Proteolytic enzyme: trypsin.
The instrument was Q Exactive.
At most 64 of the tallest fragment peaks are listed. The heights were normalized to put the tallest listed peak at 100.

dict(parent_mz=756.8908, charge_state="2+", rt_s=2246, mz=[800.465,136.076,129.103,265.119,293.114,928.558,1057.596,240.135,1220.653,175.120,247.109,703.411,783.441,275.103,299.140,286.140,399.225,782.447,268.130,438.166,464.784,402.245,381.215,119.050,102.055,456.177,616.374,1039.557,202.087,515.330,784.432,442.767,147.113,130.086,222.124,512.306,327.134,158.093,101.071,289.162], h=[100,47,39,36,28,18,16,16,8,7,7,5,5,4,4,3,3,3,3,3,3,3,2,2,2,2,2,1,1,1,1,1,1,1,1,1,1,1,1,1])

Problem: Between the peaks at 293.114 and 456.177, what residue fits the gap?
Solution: The residue matching the gap of 163.063 is tyrosine (Y), residue mass 163.063.

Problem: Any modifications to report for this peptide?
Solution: No reportable modification.

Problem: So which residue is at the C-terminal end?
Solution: Arginine, symbol R.

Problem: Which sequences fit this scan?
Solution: EYYEKPSTILNR [0.99]

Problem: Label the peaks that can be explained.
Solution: 800.47 = y7; 136.08 = Y immonium; 265.12 = a2; 293.11 = b2; 928.56 = y8; 1057.60 = y9; 1220.65 = y10; 175.12 = y1; 703.41 = y6; 783.44 = y7-NH3; 275.10 = b2-H2O; 299.14 = int. YY-CO; 286.14 = int. PST; 399.23 = int. PSTI; 782.45 = y7-H2O; 268.13 = int. PST-H2O; 438.17 = b3-H2O; 464.78 = y8(2+); 402.25 = y3; 102.06 = a1; 456.18 = b3; 616.37 = y5; 515.33 = y4; 512.31 = int. PSTIL; 327.13 = int. YY; 158.09 = y1-NH3; 289.16 = y2

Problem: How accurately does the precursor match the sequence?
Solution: We calculate m/z 756.8883, so the error is +3.3 ppm.

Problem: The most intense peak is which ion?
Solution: The peak at m/z 800.465 is the ion y7, which here means the last 7 residues (PSTILNR), charge 1+.

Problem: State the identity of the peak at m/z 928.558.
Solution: Ion: y8. m/z: 928.558. Corresponds to the last 8 residues (KPSTILNR), charge 1+.

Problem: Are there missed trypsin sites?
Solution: The peptide contains none.